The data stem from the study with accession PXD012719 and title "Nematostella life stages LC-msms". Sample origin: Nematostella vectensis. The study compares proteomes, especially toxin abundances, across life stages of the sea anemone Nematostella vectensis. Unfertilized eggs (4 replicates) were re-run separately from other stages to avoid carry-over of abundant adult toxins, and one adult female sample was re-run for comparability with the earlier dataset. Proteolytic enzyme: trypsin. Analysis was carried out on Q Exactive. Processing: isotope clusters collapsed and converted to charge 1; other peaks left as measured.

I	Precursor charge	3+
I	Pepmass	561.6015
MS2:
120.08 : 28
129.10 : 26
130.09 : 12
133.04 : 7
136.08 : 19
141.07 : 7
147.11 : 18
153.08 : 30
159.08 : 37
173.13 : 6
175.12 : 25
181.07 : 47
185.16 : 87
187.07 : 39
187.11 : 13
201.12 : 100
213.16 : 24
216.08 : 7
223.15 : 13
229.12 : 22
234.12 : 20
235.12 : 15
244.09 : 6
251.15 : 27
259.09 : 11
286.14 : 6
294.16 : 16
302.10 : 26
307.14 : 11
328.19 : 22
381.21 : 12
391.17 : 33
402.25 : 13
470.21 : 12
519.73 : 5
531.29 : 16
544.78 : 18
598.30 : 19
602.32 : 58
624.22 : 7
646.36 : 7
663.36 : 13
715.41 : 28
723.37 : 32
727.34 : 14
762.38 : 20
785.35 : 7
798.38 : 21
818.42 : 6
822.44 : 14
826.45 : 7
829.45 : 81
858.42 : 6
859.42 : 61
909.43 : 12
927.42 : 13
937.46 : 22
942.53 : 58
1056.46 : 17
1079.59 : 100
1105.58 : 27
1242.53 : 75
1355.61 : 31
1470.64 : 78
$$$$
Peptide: LVDLGEEEAEKYC(+57.02)K
Match confidence: secure, 99%
Other candidates: none close
Modifications: carbamidomethylation on C13; Calculated monoisotopic mass: 1681.7869 Da; Bonds covered: 12 of 13; Source protein: Obg-like ATPase 1 (NEMVEDRAFT_v1g164749, A7S018); Position in protein: 263-276; Protein's organism: Nematostella vectensis; Measured neutral mass: 1681.783 Da
Assigned peaks: 129.10 = y1-18 | 130.09 = y1-17 | 133.04 = imm. C(cam) | 136.08 = imm. Y | 147.11 = y1 | 185.16 = a2 | 213.16 = b2 | 286.14 = internal DLG | 307.14 = y2 | 328.19 = b3 | 470.21 = y3 | 519.73 = y8-18^2 | 598.30 = y4 | 727.34 = y5 | 785.35 = y13^2 | 798.38 = y6 | 927.42 = y7 | 1056.46 = y8 | 1242.53 = y10 | 1355.61 = y11 | 1470.64 = y12